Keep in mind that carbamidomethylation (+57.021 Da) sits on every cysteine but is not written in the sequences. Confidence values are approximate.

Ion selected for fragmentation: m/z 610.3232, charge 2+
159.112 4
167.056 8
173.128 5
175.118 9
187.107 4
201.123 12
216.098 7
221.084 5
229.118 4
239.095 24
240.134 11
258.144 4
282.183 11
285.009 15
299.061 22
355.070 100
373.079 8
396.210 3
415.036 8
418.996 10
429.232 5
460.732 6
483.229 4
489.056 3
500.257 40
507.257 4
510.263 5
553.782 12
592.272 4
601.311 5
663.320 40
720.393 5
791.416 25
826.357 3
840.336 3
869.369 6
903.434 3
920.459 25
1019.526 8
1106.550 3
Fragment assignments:
  175.118 y1 +R
  500.257 y4 +PNN
  663.320 y5 +Y
  791.416 y6 +K
  396.210 y6^2+
  920.459 y7 +E
  460.732 y7^2+
  1019.526 y8 +V
  510.263 y8^2+
  1106.550 y9 +S
  553.782 y9^2+
  201.123 b2 +LS
  429.232 b4 +VE
  720.393 b6 +KY
  483.229 y4-17
  903.434 y7-17
  282.183 b3-18
  173.128 a2
  159.112 internal SV-28
  187.107 internal SV
  229.118 internal VE
  240.134 internal EK-18
  258.144 internal EK
Plausible peptides:
- LSVEKYPNNR 0.99
Calculated monoisotopic mass: 1218.6357 Da
Mass error: -3.1 ppm
Matched intensity: 51%
Precursor neutral mass: 1218.632 Da

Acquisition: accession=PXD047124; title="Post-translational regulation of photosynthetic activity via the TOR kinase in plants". Taxonomy: Nicotiana benthamiana. The proteins underwent trypsin digestion. Instrument: Q Exactive (fragmentation by HCD).